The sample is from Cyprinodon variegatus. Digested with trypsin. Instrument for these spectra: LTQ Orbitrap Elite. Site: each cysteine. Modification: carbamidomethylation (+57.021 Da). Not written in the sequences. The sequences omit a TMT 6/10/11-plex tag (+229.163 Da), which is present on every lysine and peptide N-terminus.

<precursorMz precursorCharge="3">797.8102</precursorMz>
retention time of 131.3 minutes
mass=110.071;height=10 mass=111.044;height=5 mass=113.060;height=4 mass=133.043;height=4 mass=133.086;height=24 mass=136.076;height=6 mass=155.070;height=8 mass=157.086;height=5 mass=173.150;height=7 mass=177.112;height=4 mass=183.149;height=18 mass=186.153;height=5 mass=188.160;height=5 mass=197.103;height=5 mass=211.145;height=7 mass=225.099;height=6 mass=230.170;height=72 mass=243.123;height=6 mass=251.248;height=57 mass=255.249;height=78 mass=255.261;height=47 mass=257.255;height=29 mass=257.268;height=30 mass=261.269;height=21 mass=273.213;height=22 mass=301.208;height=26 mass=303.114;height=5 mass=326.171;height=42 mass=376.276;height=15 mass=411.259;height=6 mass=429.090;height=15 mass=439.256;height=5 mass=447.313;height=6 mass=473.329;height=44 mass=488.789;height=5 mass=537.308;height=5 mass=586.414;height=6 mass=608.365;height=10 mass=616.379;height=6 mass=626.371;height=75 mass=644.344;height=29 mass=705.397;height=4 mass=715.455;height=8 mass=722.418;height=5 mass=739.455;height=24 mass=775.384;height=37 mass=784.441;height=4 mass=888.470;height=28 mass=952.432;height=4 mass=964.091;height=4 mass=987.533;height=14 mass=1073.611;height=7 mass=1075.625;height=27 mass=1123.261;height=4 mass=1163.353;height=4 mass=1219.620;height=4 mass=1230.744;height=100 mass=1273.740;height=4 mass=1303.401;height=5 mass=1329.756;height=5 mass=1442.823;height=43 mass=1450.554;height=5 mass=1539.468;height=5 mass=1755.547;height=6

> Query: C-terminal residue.
Lysine, written K.

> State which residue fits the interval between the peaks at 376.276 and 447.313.
Gap: 71.037 | Match: alanine (A) | Residue mass: 71.037

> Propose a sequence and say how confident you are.
APLDIPIPDPAKEEAK
Estimated confidence: high, 99%

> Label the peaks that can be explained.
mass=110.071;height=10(?) mass=111.044;height=5(?) mass=113.060;height=4(?) mass=133.043;height=4(?) mass=133.086;height=24(?) mass=136.076;height=6(?) mass=155.070;height=8(?) mass=157.086;height=5(?) mass=173.150;height=7(?) mass=177.112;height=4(?) mass=183.149;height=18(?) mass=186.153;height=5(?) mass=188.160;height=5(?) mass=197.103;height=5(?) mass=211.145;height=7(?) mass=225.099;height=6(?) mass=230.170;height=72(intact tag) mass=243.123;height=6(?) mass=251.248;height=57(?) mass=255.249;height=78(?) mass=255.261;height=47(?) mass=257.255;height=29(?) mass=257.268;height=30(?) mass=261.269;height=21(?) mass=273.213;height=22(a1) mass=301.208;height=26(b1) mass=303.114;height=5(?) mass=326.171;height=42(internal PLD) mass=376.276;height=15(y1) mass=411.259;height=6(?) mass=429.090;height=15(?) mass=439.256;height=5(internal PLDI) mass=447.313;height=6(y2) mass=473.329;height=44(?) mass=488.789;height=5(?) mass=537.308;height=5(?) mass=586.414;height=6(?) mass=608.365;height=10(b4-H2O) mass=616.379;height=6(?) mass=626.371;height=75(b4) mass=644.344;height=29(?) mass=705.397;height=4(y4) mass=715.455;height=8(?) mass=722.418;height=5(?) mass=739.455;height=24(b5) mass=775.384;height=37(?) mass=784.441;height=4(internal PAKEE) mass=888.470;height=28(?) mass=952.432;height=4(?) mass=964.091;height=4(?) mass=987.533;height=14(?) mass=1073.611;height=7(?) mass=1075.625;height=27(?) mass=1123.261;height=4(?) mass=1163.353;height=4(?) mass=1219.620;height=4(?) mass=1230.744;height=100(y7) mass=1273.740;height=4(?) mass=1303.401;height=5(?) mass=1329.756;height=5(b11) mass=1442.823;height=43(y9) mass=1450.554;height=5(?) mass=1539.468;height=5(?) mass=1755.547;height=6(?)

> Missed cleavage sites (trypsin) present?
Yes; the enzyme missed 1, after K12.

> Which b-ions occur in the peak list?
b1, b4, b5 and b11.

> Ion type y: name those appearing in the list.
y1, y2, y4, y7 and y9.

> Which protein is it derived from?
Proteasome activator complex subunit 1 (A0A3Q2CAW6), residues 58 to 73.